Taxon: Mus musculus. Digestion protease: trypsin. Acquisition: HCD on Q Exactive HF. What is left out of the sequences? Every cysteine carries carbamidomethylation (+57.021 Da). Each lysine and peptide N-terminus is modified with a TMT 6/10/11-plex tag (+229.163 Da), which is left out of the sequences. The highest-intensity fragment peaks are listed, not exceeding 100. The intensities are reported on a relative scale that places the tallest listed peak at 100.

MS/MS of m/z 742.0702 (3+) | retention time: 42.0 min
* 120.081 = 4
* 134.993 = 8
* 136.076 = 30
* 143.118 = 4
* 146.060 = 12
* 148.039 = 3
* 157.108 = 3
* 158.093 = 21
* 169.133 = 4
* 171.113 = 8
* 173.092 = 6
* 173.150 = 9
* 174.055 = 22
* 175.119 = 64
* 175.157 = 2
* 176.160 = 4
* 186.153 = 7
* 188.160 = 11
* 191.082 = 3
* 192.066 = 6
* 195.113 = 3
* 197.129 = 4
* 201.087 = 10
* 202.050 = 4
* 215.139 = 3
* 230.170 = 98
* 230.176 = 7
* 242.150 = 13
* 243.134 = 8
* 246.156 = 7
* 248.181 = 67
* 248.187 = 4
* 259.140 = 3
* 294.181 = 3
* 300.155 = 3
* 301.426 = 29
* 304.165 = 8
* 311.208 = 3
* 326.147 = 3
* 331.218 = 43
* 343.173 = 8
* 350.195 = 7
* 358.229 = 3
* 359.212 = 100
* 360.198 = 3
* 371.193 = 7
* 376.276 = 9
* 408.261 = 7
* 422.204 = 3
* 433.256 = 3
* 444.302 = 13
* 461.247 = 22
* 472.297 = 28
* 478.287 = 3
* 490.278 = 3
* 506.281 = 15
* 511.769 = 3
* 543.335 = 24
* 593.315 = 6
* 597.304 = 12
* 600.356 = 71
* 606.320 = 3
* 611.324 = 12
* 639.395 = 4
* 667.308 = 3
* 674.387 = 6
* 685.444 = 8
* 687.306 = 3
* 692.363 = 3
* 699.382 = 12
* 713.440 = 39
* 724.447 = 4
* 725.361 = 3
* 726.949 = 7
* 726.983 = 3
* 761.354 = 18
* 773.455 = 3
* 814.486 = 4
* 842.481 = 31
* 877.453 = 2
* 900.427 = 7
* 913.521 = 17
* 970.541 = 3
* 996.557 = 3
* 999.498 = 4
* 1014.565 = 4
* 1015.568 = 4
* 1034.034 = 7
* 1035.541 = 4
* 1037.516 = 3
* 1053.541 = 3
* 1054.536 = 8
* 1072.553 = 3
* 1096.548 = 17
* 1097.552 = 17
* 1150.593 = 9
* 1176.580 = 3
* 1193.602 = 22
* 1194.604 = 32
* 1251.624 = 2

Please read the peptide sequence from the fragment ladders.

Precursor m/z = 742.0702, charge = 3+, neutral mass = 2223.189 Da.

y series, reading in from the C-terminus, initial value water plus a proton (19.018):
y1 175.119: +156.101 = R
y2 246.156: +71.037 = A
y3 360.198: +114.042 = N
y4 461.247: +101.049 = T
y 761.354: +300.107 = perhaps H + Y, or N + W (order unknown)
From the end of the y ladder to the whole peptide (MH+): 1462.84 = an unresolved gap

Stepping through the b ions from the N-terminus, beginning from a proton (1.007):
b1 359.212: +358.205 = E with the terminal +229.16
b2 472.297: +113.085 = L/I
b3 543.335: +71.038 = A
b4 600.356: +57.021 = G
b5 713.440: +113.084 = L/I
b6 842.481: +129.041 = E
b7 913.521: +71.040 = A
b8 1014.565: +101.044 = T

Between the cleavages of b 1014.565 and y 761.354, by the precursor mass: 449.28 = an unresolved gap

Putting the steps together: ELAGLEAT[449.28][300.107]TNAR. This is not a full sequence. Mass does not tell L from I, so L stands for either.

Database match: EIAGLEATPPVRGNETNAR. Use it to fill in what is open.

Gap 449.28 -> PPVR (449.275)
Gap 300.107 -> GNE (300.107)
Peptide mass: 2223.181 Da (calculated).

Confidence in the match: 0.99
Peak annotations:
143.12 internal GL-CO
157.11 y1-H2O
158.09 y1-NH3
169.13 internal PV-CO
171.11 internal GL
173.09 internal AT
175.12 y1
195.11 internal PP
197.13 internal PV
201.09 internal EA
215.14 internal LE-CO
230.17 tag ion
242.15 internal IAG
243.13 internal LE
246.16 y2
294.18 internal PPV
300.16 internal GLE
331.22 a1
343.17 y3-NH3
359.21 b1
360.20 y3
371.19 internal AGLE
444.30 a2
461.25 y4
472.30 b2
543.34 b3
597.30 y11-NH3^2
600.36 b4
685.44 a5
687.31 y6-NH3
713.44 b5
761.35 y7
814.49 a6
842.48 b6
900.43 y8-NH3
913.52 b7
996.56 b8-H2O
999.50 y9-NH3
1014.57 b8
1015.57 b8 M+1
1096.55 y10-NH3
1097.55 y10-NH3 M+1
1193.60 y11-NH3
1194.60 y11-NH3 M+1